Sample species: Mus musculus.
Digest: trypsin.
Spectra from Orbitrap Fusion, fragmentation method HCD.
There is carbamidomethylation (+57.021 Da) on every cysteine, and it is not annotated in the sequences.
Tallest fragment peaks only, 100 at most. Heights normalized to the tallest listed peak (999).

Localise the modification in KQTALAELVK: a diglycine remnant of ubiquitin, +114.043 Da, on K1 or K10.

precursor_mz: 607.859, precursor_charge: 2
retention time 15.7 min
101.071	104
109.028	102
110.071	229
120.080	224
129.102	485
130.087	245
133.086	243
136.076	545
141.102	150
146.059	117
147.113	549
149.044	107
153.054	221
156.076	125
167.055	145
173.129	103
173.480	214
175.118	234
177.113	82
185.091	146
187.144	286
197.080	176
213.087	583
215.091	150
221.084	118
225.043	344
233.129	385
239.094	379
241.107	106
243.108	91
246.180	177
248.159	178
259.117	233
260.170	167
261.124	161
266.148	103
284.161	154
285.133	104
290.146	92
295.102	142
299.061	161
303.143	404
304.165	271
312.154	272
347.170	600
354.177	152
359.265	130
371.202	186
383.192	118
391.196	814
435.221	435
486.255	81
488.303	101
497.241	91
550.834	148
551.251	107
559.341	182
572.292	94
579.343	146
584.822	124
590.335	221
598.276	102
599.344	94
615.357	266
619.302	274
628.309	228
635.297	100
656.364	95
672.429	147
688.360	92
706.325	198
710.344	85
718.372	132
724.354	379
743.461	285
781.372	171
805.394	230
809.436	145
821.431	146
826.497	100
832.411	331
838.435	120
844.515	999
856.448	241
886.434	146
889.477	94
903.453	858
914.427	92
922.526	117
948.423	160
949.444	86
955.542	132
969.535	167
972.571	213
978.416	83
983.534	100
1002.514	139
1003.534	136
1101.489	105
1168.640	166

The site turns out to be K1: K[+114.0429]QTALAELVK. It is K1, and not K10, that fits y1 at 147.113, y7 at 743.461 and y8 at 844.515.

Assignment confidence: very strong
Fragment annotation:
101.071: imm. Q
129.102: y1-H2O
130.087: y1-NH3
147.113: y1
246.180: y2
354.177: b2-NH3
359.265: y3
371.202: b2
488.303: y4
559.341: y5
599.344: precursor-NH3²⁺
656.364: b5
672.429: y6
743.461: y7
826.497: y8-H2O
838.435: b7-H2O
844.515: y8
856.448: b7
955.542: y9-NH3
969.535: b8
972.571: y9